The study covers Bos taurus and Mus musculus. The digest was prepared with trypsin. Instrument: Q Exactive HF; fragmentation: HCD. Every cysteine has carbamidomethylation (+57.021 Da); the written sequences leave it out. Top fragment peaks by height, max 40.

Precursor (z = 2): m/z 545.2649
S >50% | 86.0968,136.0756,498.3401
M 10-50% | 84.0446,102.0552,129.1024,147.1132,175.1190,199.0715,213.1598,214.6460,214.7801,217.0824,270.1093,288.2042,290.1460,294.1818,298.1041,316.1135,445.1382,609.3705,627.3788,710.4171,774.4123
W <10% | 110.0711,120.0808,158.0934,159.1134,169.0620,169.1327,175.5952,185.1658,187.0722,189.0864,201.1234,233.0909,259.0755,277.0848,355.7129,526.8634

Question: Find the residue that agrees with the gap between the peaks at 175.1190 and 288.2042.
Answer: They sit 113.0852 apart, and that matches leucine or isoleucine (L/I) (residue mass 113.0841).

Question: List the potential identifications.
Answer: [Acetyl]-GSEM[Oxidation]EPLLR
Estimated confidence: near certain
Other candidates: none

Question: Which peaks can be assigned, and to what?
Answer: 175.1190: y1, 288.2042: y2, 498.3401: y4, 627.3788: y5, 774.4123: y6, 187.0722: b2, 316.1135: b3, 158.0934: y1-17, 609.3705: y5-18, 710.4171: y6-64, 169.0620: b2-18, 298.1041: b3-18, 445.1382: b4-18, 189.0864: internal-SE-28, 199.0715: internal-SE-18, 217.0824: internal-SE, 259.0755: internal-EM[Oxidation]-18, 277.0848: internal-EM[Oxidation], 84.0446: imm(E-18), 86.0968: imm(L/I), 102.0552: imm(E)

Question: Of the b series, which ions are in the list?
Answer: b2 and b3.

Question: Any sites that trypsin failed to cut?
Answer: None present.

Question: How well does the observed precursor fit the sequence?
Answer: The error is -1.8 ppm, given a calculated m/z of 545.2659.